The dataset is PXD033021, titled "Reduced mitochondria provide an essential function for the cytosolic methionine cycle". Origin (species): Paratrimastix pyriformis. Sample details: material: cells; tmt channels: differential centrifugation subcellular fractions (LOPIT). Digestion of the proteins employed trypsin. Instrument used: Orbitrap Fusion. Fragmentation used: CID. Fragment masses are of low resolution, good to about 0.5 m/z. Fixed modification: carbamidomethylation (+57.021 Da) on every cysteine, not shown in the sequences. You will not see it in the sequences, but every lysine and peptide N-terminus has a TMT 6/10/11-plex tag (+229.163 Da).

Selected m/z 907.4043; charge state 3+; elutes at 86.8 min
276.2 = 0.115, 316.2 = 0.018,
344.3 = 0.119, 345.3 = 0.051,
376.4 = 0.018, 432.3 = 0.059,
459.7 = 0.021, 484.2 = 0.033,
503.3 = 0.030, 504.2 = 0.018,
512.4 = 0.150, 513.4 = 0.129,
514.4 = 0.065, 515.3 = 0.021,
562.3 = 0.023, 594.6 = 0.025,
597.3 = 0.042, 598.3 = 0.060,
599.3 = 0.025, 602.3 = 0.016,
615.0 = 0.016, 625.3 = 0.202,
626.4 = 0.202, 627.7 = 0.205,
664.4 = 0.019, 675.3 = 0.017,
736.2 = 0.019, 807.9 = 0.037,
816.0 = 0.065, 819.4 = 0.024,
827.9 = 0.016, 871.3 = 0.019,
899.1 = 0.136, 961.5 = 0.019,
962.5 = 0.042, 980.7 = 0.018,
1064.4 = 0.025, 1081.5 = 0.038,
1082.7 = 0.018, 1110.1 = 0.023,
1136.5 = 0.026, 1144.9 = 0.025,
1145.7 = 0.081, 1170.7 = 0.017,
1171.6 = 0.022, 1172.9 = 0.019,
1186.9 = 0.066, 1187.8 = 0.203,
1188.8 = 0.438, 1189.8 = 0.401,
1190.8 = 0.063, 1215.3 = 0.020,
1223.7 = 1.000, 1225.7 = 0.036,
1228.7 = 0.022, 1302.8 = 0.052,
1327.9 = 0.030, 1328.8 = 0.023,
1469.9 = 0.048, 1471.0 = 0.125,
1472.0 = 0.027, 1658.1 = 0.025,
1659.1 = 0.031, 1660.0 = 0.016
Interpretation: NCTQNAYFVTNACQGCVARPC
Chance of being right: 90%
Modifications: only the fixed ones
Molecular formula: C108[13C]4H175N34[15N]O36S4
Calculated monoisotopic mass: 2719.1926 Da
Precursor error: -0.6 ppm
Explained intensity: 18%
Cleavages seen: 8 of 20
Measured neutral mass: 2719.191 Da
Peak annotations:
ion	m/z
y2	276.2
b1	344.3
y3	432.3
y4	503.3
y7	819.4
b7	1081.5
b7 M+1	1082.7
y20++	1188.8
b8	1228.7
b9	1327.9
b9 M+1	1328.8